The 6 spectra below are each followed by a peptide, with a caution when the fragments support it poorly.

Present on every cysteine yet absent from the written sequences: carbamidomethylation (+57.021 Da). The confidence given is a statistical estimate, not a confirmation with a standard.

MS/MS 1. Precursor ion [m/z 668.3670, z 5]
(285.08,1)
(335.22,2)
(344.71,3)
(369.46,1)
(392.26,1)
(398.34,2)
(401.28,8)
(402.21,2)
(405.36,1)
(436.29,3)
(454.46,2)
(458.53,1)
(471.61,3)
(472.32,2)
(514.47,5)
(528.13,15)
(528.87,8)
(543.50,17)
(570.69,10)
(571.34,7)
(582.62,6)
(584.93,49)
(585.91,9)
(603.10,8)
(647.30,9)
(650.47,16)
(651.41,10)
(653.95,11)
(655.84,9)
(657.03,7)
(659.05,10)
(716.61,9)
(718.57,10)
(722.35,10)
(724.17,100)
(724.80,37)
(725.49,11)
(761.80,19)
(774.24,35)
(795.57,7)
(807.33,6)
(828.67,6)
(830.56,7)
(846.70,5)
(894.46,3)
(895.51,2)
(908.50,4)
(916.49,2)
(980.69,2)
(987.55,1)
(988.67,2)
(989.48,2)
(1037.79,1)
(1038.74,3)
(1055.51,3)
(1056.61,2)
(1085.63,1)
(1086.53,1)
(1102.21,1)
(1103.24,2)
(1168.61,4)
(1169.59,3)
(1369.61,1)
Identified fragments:
436.29 y4
344.71 y6^2 +HD
401.28 y7^2 +L
916.49 y8 +D
830.56 y15^2
724.17 y19^3
761.80 y20^3 +I
795.57 b6
1055.51 b8 +FL
528.13 b8^2
1168.61 b9 +I
584.93 b9^2
603.10 b14^3
846.70 b21^3
653.95 y17^3 or b16-H2O^3
1056.61 b8+i
1169.59 b9+i
Proposed sequence: LK[+4.0251]ER[+6.0201]EEFLIPIYHQVAVQFADLHDTPGR[+6.0201]
Probability: 99%
Theoretical neutral mass: 3336.7960 Da
Precursor mass error: +0.8 ppm
Cleavages seen: 9 of 27
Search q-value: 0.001
From protein: Acetyl-CoA carboxylase 1 (ACACA, Q13085)
Protein positions: 2168-2195
Residues whose order the peaks leave open: L1-E6, F7-L8, P10-H13, V15-A20, H23-D24, T25-R28

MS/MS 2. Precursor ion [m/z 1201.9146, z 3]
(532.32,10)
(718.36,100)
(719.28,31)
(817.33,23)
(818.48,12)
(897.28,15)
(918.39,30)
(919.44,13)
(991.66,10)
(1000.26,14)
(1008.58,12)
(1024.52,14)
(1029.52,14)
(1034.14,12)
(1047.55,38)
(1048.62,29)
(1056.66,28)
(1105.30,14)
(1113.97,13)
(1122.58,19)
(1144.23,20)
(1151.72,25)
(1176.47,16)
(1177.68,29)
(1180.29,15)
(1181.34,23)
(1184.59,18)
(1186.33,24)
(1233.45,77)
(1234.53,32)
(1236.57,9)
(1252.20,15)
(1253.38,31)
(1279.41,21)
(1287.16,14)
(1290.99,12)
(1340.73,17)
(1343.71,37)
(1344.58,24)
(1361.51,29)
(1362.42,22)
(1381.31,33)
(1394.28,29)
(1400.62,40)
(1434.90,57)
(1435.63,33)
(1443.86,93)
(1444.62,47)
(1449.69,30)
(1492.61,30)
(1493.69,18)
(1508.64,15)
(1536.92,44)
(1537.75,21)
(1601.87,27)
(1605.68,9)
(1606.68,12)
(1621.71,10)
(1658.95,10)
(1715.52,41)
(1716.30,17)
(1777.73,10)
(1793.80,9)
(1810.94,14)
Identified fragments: no assignments
Proposed sequence: no reliable match

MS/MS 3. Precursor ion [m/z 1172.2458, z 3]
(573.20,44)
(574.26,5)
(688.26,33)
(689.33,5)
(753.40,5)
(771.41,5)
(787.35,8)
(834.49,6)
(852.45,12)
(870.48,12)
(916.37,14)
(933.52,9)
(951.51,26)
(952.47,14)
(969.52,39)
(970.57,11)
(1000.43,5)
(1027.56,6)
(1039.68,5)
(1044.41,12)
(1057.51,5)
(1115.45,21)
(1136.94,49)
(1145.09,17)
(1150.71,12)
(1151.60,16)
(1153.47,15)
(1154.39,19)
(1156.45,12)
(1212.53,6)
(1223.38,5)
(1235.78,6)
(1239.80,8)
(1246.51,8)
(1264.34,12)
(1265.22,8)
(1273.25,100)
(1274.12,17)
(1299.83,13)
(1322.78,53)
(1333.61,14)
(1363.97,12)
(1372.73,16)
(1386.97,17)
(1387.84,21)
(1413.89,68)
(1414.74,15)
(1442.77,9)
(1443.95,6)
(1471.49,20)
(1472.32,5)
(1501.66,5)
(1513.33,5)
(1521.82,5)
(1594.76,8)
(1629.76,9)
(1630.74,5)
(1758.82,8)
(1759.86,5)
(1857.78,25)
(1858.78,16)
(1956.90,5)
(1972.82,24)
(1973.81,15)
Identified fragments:
573.20 y5
688.26 y6 +D
787.35 y7 +V
916.37 y8 +E
1044.41 y9 +Q
1115.45 y10 +A
1246.51 y11 +M
1333.61 y12 +S
1273.25 y24^2
1322.78 y25^2 +V
1521.82 y29^2
771.41 b7
870.48 b8 +V
969.52 b9 +V
1153.47 b11 +PS
1594.76 b15
1235.78 b24^2
1299.83 b25^2 +Q
1413.89 b27^2 +EV
1471.49 b28^2 +D
1629.76 y15-NH3
753.40 b7-H2O
852.45 b8-H2O
951.51 b9-H2O or y18-H2O^2
574.26 y5+i
689.33 y6+i
970.57 b9+i
1630.74 y15-NH3+i
Proposed sequence: QETISLVVVPSNVDIATTEALSMAQEVDPEGDR via the M+1 peak
Probability: 90%
Theoretical neutral mass: 3512.7192 Da
Cleavages seen: 14 of 32
From protein: Interferon-induced GTP-binding protein Mx1 (MX1, P20591)
Protein positions: 209-241
Residues whose order the peaks leave open: Q1-I4, S5-V7, P10-S11, N12-I15, A16-L21, P29-R33

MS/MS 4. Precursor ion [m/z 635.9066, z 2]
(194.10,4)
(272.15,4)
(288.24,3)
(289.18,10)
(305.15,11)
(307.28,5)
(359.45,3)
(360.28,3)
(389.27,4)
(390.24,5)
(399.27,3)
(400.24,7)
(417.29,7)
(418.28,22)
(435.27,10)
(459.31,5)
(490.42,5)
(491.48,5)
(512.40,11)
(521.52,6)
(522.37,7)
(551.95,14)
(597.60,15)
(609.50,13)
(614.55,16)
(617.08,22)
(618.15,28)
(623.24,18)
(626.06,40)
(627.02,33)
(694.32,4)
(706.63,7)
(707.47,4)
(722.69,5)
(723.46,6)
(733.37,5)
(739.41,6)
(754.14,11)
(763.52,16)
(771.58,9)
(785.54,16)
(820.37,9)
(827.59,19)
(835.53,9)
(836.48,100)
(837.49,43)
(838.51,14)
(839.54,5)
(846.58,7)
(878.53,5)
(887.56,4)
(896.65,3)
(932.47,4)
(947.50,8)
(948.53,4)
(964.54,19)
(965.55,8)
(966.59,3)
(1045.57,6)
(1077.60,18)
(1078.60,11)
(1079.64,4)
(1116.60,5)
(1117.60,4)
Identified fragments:
739.41 y7
836.48 y8 +P
964.54 y9 +Q
1077.60 y10 +L
194.10 b2 +GK[+8.0142]
307.28 b3 +L
435.27 b4 +Q
932.47 b9
1045.57 b10 +L
1116.60 b11 +A
623.24 y6-NH3
947.50 y9-NH3
289.18 b3-H2O
417.29 b4-H2O
418.28 b4-NH3
837.49 y8+i
948.53 y9-NH3+i
965.55 y9+i
1078.60 y10+i
1117.60 b11+i
Proposed sequence: GK[+8.0142]LQPVSTILAK[+8.0142]
Probability: 99%
Theoretical neutral mass: 1269.7991 Da
Precursor mass error: -0.4 ppm
Cleavages seen: 7 of 11
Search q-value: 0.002
From protein: Probable helicase with zinc finger domain (HELZ, P42694)
Protein positions: 106-117
Residues whose order the peaks leave open: G1-K2, V6-I9

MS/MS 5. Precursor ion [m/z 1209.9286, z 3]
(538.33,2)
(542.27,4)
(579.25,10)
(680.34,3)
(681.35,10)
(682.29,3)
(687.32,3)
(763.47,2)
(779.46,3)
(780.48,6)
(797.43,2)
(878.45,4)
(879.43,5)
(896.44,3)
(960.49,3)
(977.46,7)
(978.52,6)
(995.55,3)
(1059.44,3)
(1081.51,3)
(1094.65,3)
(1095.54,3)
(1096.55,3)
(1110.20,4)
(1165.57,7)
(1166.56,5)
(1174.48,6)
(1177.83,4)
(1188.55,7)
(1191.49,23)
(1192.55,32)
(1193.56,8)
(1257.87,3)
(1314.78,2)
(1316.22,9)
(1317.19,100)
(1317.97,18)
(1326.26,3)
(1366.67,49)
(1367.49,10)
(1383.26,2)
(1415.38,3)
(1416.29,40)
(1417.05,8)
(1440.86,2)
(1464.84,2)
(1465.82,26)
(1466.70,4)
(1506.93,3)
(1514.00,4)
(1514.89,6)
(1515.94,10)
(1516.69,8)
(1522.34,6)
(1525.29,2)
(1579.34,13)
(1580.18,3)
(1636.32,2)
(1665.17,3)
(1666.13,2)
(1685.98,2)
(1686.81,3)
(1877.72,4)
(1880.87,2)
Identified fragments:
579.25 y5
1059.44 y9
1188.55 y22^2
1317.19 y24^2 +PC
1416.29 y26^2 +VV
1522.34 y28^2 +LV
1579.34 y29^2 +N
797.43 b7
896.44 b8 +V
995.55 b9 +V
1525.29 b28^2
680.34 b6-H2O
681.35 b6-NH3
779.46 b7-H2O
780.48 b7-NH3
879.43 b8-NH3
1366.67 b12 or y25^2
1465.82 b13 or y27^2
682.29 b6-NH3+i
Proposed sequence: QQTINLVVVPCNVDIATTEALSMAHEVDPEGDR[+6.0201]
Probability: 90%
Theoretical neutral mass: 3626.7652 Da
Precursor mass error: -0.3 ppm
Cleavages seen: 8 of 32
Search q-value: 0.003
From protein: Interferon-induced GTP-binding protein Mx2 (MX2, P20592)
Protein positions: 256-288
Residues whose order the peaks leave open: Q1-I4, L6-V7, P10-C11, N12-A24, H25-D28, P29-R33

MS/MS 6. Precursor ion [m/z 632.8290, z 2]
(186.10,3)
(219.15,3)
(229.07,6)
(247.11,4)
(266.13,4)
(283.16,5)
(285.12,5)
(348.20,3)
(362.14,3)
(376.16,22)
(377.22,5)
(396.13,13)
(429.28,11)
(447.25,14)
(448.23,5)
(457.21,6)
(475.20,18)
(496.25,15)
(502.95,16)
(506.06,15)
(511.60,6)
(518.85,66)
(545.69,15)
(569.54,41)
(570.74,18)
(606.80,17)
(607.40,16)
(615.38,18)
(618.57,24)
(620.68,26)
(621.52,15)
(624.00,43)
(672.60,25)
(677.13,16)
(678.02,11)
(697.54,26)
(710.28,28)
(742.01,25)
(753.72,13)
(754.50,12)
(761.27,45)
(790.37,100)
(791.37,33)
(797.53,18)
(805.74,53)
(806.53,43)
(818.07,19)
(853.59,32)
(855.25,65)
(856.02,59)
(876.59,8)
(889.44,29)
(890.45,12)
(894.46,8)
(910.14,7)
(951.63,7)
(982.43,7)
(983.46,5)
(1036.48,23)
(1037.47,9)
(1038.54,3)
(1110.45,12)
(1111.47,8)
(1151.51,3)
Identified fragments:
283.16 y2 +QK[+8.0142]
790.37 y6
889.44 y7 +V
1036.48 y8 +F
518.85 y8^2
1151.51 y9 +D
229.07 b2 +LD
376.16 b3 +F
475.20 b4 +V
982.43 b8
1110.45 b9 +Q
266.13 y2-NH3
457.21 b4-H2O
348.20 a3
447.25 a4
396.13 y3 or y6^2
624.00 precursor-H2O^2
377.22 b3+i
791.37 y6+i
890.45 y7+i
983.46 b8+i
1037.47 y8+i
1111.47 b9+i
Proposed sequence: LDFVCSFLQK[+8.0142]
Probability: 99%
Theoretical neutral mass: 1263.6413 Da
Precursor mass error: +1.7 ppm
Cleavages seen: 6 of 9
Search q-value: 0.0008
From protein: Nuclear mitotic apparatus protein 1 (NUMA1, Q14980)
Protein positions: 61-70
Residues whose order the peaks leave open: C5-L8

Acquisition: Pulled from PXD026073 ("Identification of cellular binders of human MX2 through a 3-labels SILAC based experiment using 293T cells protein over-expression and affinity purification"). Sample from Homo sapiens. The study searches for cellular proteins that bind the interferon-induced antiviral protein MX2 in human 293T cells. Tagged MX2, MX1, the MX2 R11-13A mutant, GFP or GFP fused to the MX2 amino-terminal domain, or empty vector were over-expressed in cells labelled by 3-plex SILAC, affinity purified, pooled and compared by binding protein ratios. The protease here was trypsin. The measurements were made on LTQ Orbitrap Velos. Fragments were measured at unit resolution, so match them within 0.5 m/z.